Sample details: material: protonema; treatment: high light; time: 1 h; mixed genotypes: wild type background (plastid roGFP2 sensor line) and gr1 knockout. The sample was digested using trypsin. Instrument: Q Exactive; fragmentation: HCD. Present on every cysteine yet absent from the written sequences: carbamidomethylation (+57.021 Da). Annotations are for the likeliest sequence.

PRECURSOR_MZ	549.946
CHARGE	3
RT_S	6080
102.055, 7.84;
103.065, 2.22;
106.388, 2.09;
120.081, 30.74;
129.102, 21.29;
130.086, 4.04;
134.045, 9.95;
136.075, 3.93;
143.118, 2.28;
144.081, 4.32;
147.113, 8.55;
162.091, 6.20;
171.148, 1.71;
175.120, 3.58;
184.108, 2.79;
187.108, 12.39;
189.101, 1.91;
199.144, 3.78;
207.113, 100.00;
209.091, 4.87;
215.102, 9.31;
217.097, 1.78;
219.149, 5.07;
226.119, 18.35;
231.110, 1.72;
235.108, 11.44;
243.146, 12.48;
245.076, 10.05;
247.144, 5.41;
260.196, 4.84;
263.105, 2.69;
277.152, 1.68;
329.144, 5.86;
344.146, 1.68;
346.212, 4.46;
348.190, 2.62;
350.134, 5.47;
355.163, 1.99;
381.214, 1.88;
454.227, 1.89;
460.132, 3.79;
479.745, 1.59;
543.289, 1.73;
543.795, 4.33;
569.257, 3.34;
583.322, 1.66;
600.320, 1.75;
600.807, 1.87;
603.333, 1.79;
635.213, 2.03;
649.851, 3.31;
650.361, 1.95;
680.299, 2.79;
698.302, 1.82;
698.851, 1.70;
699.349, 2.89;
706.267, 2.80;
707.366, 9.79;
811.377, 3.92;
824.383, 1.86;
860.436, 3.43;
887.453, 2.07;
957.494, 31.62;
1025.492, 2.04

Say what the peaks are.
147.113 y1; 260.196 y2; 603.333 y5; 860.436 y8; 957.494 y9; 543.289 y10(2+); 600.320 y11(2+); 649.851 y12(2+); 707.366 y13(2+); 235.108 b2; 350.134 b3; 129.102 y1-H2O; 130.086 y1-NH3; 698.851 y13-NH3(2+); 217.097 b2-H2O; 207.113 a2; 187.108 internal DV-CO; 215.102 internal DV; 226.119 internal PGA; 243.146 internal NK; 245.076 internal DE; 263.105 internal FD; 329.144 internal DVN; 344.146 internal EVD; 355.163 internal PGAE; 454.227 internal PGAEV; 569.257 internal PGAEVD; 102.055 imm(E); 120.081 imm(F); 699.349 y13-NH3(2+) isotope

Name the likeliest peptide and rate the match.
SFDVNKPGAEVDEIK
ID confidence: 99%

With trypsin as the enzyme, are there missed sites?
No site was missed.

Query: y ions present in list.
y1, y2, y5, y8, y9, y10, y11, y12 and y13.

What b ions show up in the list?
b2 and b3.

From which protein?
protein-synthesizing GTPase (LOC112284873, A9TD58), residues 253 to 267.